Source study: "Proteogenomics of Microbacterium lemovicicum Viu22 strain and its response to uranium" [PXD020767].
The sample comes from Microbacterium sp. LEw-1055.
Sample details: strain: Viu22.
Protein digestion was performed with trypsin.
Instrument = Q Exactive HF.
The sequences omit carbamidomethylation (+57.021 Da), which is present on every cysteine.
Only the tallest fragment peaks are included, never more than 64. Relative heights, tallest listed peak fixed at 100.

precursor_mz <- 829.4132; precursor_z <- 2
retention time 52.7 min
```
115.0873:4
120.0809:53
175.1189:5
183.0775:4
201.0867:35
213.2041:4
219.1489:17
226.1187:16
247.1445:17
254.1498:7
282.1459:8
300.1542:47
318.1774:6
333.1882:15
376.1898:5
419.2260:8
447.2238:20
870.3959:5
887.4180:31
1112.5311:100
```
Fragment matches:
175.1189: y1 +R
333.1882: y3 +SA
887.4180: y9
1112.5311: y11 +PQ
201.0867: b2 +EA
300.1542: b3 +V
447.2238: b4 +F
870.3959: y9-NH3
183.0775: b2-H2O
282.1459: b3-H2O
419.2260: a4
219.1489: internal-VF-CO
226.1187: internal-PQ
247.1445: internal-VF
120.0809: imm F
Proposed sequence: EAVFVPQPGPTSDSAR (fairly high, 90%)
Calculated monoisotopic mass: 1656.8107 Da
Precursor mass error: +0.7 ppm
Explained intensity: 93%
Cleavages seen: 7 of 15
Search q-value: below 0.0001
Neutral mass: 1656.812 Da
Stretches of unproven order: E1-A2, P6-Q7, P8-D13, S14-A15